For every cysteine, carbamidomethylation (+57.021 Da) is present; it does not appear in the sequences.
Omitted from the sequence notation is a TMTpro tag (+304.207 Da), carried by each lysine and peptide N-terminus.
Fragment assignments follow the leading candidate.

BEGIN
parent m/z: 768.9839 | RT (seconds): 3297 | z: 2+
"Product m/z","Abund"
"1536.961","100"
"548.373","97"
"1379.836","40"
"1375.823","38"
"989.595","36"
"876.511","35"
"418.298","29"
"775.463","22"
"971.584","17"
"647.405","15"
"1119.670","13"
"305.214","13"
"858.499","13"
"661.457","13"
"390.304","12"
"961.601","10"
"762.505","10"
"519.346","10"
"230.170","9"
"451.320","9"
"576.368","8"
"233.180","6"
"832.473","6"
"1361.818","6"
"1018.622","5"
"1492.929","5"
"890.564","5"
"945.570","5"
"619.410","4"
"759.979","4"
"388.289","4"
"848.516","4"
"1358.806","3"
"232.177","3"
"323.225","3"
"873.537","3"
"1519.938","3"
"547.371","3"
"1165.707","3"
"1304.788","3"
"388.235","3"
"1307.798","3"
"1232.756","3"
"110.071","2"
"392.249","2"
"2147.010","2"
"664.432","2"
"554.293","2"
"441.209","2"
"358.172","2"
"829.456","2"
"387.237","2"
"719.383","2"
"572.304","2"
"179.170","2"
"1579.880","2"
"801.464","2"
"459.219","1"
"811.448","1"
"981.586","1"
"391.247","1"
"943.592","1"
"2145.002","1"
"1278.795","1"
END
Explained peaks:
- p, 1536.961
- y2, 548.373
- b7, 989.595
- b6, 876.511
- b1, 418.298
- b5, 775.463
- b7-H2O, 971.584
- b4, 647.405
- y8, 1119.670
- intact tag, 305.214
- b6-H2O, 858.499
- y3, 661.457
- a1, 390.304
- y6, 961.601
- y4, 762.505
- b2, 519.346
- y1, 451.320
- b3, 576.368
- y7, 1018.622
- y5, 890.564
- a4, 619.410
- p-H2O++, 759.979
- a6, 848.516
- y5-NH3, 873.537
- int. TGAQ, 358.172
- y6-H2O, 943.592
Potential peptides: {"ITGAQTLPK": "confident"}
Mods: only the fixed ones
Elemental formula: C57[13C]14H123N13[15N]4O19
Calculated mass: 1535.9532 Da
Backbone bonds with an ion: 8 of 8
From protein: Volume-regulated anion channel subunit LRRC8D (Lrrc8d, Q5U308)
Residues: 228-236
Neutral mass: 1535.953 Da
Order not shown by the fragments: none

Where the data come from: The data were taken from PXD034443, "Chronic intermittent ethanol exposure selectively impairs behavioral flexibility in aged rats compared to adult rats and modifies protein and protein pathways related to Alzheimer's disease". The sample comes from Rattus norvegicus. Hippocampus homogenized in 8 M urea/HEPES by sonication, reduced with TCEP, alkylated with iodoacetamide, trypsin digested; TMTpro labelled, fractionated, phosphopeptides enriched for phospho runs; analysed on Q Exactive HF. Proteins were cut into peptides with trypsin. These spectra were measured on Q Exactive HF.